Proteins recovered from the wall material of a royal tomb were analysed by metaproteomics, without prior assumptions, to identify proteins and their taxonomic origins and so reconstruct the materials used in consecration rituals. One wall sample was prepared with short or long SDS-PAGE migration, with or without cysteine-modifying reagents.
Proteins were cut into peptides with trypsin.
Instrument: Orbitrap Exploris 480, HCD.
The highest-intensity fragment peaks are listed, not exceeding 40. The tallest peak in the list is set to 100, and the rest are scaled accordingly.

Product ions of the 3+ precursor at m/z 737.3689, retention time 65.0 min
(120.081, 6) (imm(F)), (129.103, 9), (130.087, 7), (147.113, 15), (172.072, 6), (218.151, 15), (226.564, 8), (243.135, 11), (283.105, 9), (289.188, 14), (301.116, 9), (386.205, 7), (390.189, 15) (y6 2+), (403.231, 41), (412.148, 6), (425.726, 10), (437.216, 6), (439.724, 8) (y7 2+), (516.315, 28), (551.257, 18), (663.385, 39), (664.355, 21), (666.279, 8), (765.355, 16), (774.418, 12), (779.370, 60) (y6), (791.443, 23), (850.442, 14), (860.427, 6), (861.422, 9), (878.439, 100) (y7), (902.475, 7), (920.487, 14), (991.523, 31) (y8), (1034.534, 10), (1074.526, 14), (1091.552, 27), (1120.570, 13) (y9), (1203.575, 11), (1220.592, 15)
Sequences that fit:
- LPFQTQDLM(+15.99)ELVHC(+57.02)HVAR, probability 0.60